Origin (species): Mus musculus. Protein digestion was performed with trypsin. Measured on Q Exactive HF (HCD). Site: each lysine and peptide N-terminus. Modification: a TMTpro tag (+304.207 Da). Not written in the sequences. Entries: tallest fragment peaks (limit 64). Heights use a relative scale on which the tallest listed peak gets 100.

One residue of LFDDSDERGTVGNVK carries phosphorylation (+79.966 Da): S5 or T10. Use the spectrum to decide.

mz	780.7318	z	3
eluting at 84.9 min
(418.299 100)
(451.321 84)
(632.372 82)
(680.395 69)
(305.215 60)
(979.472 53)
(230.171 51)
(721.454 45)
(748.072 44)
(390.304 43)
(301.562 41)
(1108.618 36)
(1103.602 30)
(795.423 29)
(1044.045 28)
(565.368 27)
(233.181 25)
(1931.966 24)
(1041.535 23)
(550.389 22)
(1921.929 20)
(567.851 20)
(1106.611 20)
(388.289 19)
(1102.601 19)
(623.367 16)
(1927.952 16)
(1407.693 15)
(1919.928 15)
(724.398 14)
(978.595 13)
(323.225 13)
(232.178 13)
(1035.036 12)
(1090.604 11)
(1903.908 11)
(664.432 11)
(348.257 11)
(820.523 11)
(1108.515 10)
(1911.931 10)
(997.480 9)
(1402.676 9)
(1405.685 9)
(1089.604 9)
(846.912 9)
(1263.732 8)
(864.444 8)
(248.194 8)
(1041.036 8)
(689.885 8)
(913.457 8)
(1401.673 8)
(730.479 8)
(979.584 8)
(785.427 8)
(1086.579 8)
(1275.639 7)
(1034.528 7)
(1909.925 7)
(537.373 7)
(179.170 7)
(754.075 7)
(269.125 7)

With the modification at S5, the peptide reads LFDDS[Phospho]DERGTVGNVK. Modification at S5 explains y8++ at 567.851, y9++ at 632.372 and y7 at 978.595; modification at T10 does not.

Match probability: 0.99
Fragment matches: 451.321 y1 | 550.389 y2 | 664.432 y3 | 721.454 y4 | 820.523 y5 | 978.595 y7 | 567.851 y8++ | 1263.732 y9 | 632.372 y9++ | 689.885 y10++ | 418.299 b1 | 565.368 b2 | 680.395 b3 | 795.423 b4 | 623.367 y9-H2O++ | 724.398 y11-H3PO4++ | 864.444 b5-H3PO4 | 979.472 b6-H3PO4 | 1108.515 b7-H3PO4 | 846.912 b13-H3PO4++ | 390.304 a1 | 537.373 a2 | 748.072 parent-H3PO4+++ | 305.215 tag ion